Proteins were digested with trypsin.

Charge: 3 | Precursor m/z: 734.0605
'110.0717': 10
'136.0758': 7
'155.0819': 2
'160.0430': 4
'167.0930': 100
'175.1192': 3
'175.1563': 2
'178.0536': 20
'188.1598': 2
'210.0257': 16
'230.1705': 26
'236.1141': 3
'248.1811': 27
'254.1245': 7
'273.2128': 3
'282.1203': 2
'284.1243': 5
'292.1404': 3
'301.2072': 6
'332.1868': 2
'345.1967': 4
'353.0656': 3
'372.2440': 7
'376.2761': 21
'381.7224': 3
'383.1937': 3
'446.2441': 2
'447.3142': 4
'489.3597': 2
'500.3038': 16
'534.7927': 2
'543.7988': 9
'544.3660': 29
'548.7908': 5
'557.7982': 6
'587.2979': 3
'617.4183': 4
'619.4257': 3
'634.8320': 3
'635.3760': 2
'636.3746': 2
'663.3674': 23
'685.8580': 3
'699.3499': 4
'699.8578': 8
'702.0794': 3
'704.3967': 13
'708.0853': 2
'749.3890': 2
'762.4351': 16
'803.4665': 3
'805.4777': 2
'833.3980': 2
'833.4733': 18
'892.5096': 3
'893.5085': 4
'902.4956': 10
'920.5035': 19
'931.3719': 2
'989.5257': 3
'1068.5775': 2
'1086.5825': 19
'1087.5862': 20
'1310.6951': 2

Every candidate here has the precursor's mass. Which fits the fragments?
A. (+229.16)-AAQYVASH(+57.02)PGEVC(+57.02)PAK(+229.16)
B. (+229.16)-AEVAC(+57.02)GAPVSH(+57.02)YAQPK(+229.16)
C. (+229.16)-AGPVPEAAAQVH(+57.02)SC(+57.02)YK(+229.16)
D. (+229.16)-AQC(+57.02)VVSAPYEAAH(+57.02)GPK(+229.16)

Answer: A ((+229.16)-AAQYVASH(+57.02)PGEVC(+57.02)PAK(+229.16)).

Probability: 90%
Labelled peaks: y1 = 376.2761, y2 = 447.3142, y3 = 544.3660, y4 = 704.3967, y5 = 803.4665, y7 = 989.5257, y8 = 1086.5825, y8^2 = 543.7988, b1 = 301.2072, b2 = 372.2440, b3 = 500.3038, b4 = 663.3674, b5 = 762.4351, b6 = 833.4733, b7 = 920.5035, b8^2 = 557.7982, b10^2 = 634.8320, b11^2 = 699.3499, y8-18 = 1068.5775, y8-18^2 = 534.7927, b7-18 = 902.4956, b8-18^2 = 548.7908, a1 = 273.2128, a4 = 635.3760, a6 = 805.4777, a7 = 892.5096, int PG = 155.0819, int SH(+57.02)-28 = 254.1245, int SH(+57.02) = 282.1203, int PGE = 284.1243, int H(+57.02)P = 292.1404, int PGEV = 383.1937, immonium H = 110.0717, immonium Y = 136.0758, cleaved tag = 230.1705, y8 13C = 1087.5862